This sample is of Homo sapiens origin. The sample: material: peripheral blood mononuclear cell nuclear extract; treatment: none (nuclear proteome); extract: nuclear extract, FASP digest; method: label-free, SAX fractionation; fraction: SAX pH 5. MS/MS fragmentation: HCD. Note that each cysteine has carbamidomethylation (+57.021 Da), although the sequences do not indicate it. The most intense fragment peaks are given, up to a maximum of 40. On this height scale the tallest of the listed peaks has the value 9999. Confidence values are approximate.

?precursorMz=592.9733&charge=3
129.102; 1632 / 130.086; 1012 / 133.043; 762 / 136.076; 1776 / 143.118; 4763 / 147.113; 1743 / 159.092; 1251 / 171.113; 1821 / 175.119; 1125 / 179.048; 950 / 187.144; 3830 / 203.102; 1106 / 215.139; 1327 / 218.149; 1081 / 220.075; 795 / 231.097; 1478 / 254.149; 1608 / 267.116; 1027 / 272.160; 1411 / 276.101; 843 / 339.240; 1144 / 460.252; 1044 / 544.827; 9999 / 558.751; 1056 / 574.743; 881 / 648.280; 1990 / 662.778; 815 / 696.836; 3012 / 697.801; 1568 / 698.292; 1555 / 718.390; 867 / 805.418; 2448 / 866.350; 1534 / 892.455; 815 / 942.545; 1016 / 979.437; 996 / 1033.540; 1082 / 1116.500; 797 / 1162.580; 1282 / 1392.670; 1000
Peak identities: y1-H2O (129.102), y1-NH3 (130.086), imm(Y) (136.076), a2 (143.118), y1 (147.113), b2 (171.113), y2 (218.149), b3-H2O (254.149), b3 (272.160), y12++ (696.836), y6 (718.390), y7 (805.418), y9 (1033.540), y10 (1162.580), y12 (1392.670)
Assignment: GLTITEEDLSSHYLAK
Posterior probability: 99%
Formula: C78H125N19O28 | Error: +2.2 ppm | Matched intensity: 40% | Observed mass: 1775.898 Da | Stretches of unproven order: G1-L2, T5-E6, D8-L9, S11-L14